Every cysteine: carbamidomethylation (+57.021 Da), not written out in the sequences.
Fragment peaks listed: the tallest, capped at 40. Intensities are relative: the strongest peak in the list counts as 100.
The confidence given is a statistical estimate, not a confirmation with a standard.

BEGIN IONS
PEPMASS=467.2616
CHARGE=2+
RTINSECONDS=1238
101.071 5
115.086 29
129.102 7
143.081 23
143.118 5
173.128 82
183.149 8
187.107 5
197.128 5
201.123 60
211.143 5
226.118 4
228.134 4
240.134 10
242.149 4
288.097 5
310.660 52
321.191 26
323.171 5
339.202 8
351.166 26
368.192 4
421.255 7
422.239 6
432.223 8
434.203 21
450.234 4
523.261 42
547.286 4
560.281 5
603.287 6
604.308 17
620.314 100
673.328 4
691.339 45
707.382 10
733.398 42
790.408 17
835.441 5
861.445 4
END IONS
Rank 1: TVLPPD[Dehydrated]GPR - 0.35; else none of these - 0.65
Neutral mass: 932.509 Da
What each peak is: 173.128 (a(2)), 183.149 (int LP-28), 201.123 (b(2)), 211.143 (int LP), 310.660 (y(6)^2), 523.261 (y(5)), 603.287 (y(6)-17), 620.314 (y(6)), 733.398 (y(7))

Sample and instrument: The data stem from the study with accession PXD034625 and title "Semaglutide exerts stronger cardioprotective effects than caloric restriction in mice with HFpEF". Organism of origin: Mus musculus. Sample conditions: material: blood plasma. Proteolytic enzyme: trypsin. For these spectra the fragmentation method was HCD.